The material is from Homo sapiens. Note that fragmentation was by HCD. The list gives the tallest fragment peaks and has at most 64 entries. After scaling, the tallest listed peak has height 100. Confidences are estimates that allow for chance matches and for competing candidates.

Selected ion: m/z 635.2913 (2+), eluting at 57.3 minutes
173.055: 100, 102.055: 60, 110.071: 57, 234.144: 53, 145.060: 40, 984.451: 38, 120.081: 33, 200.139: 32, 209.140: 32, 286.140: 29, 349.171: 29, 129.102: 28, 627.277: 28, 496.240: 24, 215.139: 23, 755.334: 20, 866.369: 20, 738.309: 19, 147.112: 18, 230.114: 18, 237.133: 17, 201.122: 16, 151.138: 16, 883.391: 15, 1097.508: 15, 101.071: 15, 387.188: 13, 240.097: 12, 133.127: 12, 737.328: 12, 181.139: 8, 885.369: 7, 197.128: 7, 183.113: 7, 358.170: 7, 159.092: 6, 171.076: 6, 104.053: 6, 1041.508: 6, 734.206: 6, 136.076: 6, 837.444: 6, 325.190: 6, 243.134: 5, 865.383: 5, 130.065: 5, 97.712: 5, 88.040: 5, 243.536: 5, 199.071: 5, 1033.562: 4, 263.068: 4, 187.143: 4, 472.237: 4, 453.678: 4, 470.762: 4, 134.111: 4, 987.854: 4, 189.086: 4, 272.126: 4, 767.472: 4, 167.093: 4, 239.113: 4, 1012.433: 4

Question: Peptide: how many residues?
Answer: A total of 10 residues.

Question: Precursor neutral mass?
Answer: 1268.568 Da, i.e. (m/z − 1.00728) × 2.

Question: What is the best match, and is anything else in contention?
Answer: [Carbamyl]-ELTQQMFDSK
Probability: 99%

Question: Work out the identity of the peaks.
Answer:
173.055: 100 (b1), 102.055: 60 (Imm-E), 110.071: 57 (?), 234.144: 53 (y2), 145.060: 40 (a1), 984.451: 38 (y8), 120.081: 33 (Imm-F), 200.139: 32 (?), 209.140: 32 (?), 286.140: 29 (b2), 349.171: 29 (y3), 129.102: 28 (y1-H2O), 627.277: 28 (y5), 496.240: 24 (y4), 215.139: 23 (internal-LT), 755.334: 20 (y6), 866.369: 20 (y7-NH3), 738.309: 19 (y6-NH3), 147.112: 18 (y1), 230.114: 18 (internal-TQ), 237.133: 17 (?), 201.122: 16 (?), 151.138: 16 (?), 883.391: 15 (y7), 1097.508: 15 (y9), 101.071: 15 (Imm-Q), 387.188: 13 (b3), 240.097: 12 (?), 133.127: 12 (?), 737.328: 12 (y6-H2O), 181.139: 8 (?), 885.369: 7 (?), 197.128: 7 (internal-LT-H2O), 183.113: 7 (?), 358.170: 7 (internal-TQQ), 159.092: 6 (?), 171.076: 6 (?), 104.053: 6 (Imm-M), 1041.508: 6 (?), 734.206: 6 (?), 136.076: 6 (?), 837.444: 6 (?), 325.190: 6 (?), 243.134: 5 (?), 865.383: 5 (y7-H2O), 130.065: 5 (?), 97.712: 5 (?), 88.040: 5 (Imm-D), 243.536: 5 (?), 199.071: 5 (?), 1033.562: 4 (?), 263.068: 4 (?), 187.143: 4 (internal-LT-CO), 472.237: 4 (?), 453.678: 4 (?), 470.762: 4 (?), 134.111: 4 (?), 987.854: 4 (?), 189.086: 4 (?), 272.126: 4 (?), 767.472: 4 (?), 167.093: 4 (?), 239.113: 4 (?), 1012.433: 4 (?)

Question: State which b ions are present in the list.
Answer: b1, b2 and b3.

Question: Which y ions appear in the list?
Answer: y1, y2, y3, y4, y5, y6, y7, y8 and y9.

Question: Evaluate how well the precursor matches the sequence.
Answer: The m/z calculates to 635.2926, so the error is -2.1 ppm.

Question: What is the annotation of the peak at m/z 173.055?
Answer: Ion: b1. m/z: 173.055. Corresponds to the first residue (E), charge 1+.